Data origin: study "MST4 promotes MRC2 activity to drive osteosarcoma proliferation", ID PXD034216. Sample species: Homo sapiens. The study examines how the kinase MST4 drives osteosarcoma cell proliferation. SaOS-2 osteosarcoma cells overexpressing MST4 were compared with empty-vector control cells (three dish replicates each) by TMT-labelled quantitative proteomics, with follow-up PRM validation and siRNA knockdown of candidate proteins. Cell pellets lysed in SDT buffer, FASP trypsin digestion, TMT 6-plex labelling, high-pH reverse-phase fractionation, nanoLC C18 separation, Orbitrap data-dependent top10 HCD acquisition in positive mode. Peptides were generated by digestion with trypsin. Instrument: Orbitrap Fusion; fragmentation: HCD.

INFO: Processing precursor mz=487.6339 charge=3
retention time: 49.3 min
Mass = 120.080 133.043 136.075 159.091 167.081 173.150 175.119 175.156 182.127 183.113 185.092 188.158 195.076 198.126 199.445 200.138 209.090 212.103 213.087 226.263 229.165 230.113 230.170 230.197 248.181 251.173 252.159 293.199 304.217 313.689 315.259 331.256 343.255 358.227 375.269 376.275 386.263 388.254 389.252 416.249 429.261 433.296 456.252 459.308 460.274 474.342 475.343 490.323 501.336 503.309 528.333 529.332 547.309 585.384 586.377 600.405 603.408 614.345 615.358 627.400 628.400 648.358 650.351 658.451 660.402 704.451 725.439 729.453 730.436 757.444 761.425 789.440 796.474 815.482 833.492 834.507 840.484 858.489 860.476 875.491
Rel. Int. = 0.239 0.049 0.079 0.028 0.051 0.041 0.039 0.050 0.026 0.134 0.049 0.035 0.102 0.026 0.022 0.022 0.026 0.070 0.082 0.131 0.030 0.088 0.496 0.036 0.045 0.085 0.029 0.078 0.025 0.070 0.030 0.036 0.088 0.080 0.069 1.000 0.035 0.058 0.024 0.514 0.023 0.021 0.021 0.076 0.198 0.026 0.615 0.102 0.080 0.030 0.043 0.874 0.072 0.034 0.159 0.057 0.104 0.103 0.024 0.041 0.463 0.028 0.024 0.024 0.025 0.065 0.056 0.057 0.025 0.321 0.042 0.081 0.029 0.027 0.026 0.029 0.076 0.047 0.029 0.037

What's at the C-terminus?
Lysine [K].

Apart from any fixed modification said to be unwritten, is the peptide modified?
Yes, it carries a TMT 6/10/11-plex tag on the N-terminus and a TMT 6/10/11-plex tag on K8.

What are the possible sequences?
(+229.16)-WLVETQVK(+229.16)
Match probability: 0.99

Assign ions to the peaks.
imm. W 159.09 | int. TQ-H2O 212.10 | int. TQ 230.11 | cleaved tag 230.17 | y1 376.28 | a1 388.25 | b1 416.25 | y2 475.34 | a2 501.34 | b2 529.33 | y3-NH3 586.38 | a3 600.41 | y3 603.41 | b3 628.40 | y4 704.45 | a4 729.45 | b4 757.44 | y5-H2O 815.48 | y5 833.49 | b5-H2O 840.48 | b5 858.49

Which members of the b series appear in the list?
b1, b2, b3, b4 and b5.